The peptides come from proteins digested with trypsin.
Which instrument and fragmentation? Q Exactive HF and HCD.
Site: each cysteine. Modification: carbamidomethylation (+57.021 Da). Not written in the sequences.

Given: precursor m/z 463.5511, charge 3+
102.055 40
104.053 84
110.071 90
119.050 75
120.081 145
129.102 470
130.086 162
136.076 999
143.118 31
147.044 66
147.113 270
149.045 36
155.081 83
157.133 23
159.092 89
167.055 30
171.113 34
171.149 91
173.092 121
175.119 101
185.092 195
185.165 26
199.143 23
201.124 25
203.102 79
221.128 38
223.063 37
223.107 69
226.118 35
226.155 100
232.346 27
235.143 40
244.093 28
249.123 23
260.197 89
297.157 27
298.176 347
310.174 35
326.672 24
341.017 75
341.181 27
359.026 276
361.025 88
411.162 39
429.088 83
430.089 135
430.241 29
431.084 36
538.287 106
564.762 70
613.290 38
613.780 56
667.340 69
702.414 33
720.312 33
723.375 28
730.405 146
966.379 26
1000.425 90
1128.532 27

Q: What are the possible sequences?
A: YPKDESMDYIK
Chance of being right: 0.99
Other candidates: none found

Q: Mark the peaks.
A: 136.076 -> Imm-Y; 129.102 -> y(1)-H2O; 147.113 -> y(1); 130.086 -> y(1)-NH3; 538.287 -> y(4); 1000.425 -> y(8); 260.197 -> y(2); 104.053 -> Imm-M; 564.762 -> y(9)^2+; 102.055 -> Imm-E; 613.290 -> y(10)^2+; 720.312 -> b(6); 341.181 -> PKD internal; 1128.532 -> y(9); 966.379 -> b(8)

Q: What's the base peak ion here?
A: The ion at m/z 136.076 is Imm-Y, corresponding to the immonium ion of tyrosine.